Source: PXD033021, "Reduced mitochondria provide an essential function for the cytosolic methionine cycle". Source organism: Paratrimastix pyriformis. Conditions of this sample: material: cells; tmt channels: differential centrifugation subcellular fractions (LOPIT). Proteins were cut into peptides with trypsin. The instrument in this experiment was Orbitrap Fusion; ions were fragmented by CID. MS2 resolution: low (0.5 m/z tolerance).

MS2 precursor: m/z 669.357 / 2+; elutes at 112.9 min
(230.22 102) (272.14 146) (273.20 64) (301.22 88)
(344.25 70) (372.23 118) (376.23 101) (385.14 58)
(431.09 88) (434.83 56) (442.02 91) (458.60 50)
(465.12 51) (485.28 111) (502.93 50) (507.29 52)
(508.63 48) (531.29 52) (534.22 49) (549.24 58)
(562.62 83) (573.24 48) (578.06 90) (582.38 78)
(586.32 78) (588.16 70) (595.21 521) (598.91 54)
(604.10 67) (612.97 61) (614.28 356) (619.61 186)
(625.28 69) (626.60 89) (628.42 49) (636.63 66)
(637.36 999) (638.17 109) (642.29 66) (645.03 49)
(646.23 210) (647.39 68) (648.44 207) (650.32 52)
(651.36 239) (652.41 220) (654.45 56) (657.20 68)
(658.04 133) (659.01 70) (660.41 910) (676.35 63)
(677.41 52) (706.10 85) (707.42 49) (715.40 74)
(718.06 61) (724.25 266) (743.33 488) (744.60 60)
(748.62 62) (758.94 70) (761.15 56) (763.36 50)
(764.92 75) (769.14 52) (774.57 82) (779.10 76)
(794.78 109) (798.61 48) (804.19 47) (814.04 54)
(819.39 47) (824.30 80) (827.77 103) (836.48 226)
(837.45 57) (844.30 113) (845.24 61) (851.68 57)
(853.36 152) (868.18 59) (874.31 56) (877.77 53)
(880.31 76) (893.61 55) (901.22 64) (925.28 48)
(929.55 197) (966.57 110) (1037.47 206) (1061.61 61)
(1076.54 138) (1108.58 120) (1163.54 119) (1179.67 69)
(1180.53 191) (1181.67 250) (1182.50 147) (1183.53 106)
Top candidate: [+229.1629]-AAIEEWFSR - high, 99%
PTMs: a TMT 6/10/11-plex tag on the N-terminus
Monoisotopic mass: 1336.6978 Da
Share of listed intensity explained: 34%
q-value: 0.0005
Taxon: Paratrimastix pyriformis
Measured neutral mass: 1336.699 Da
Residues whose order the peaks leave open: none
Fragment assignments: 660.41 precursor-H2O++ | 595.21 y4 | 743.33 b5 | 614.28 b4 | 724.25 y5 | 1037.47 y8 | 929.55 b6 | 853.36 y6 | 1076.54 b7 | 1163.54 b8 | 372.23 b2 | 485.28 b3 | 966.57 y7 | 301.22 b1 | 586.32 a4 | 715.40 a5 | 344.25 a2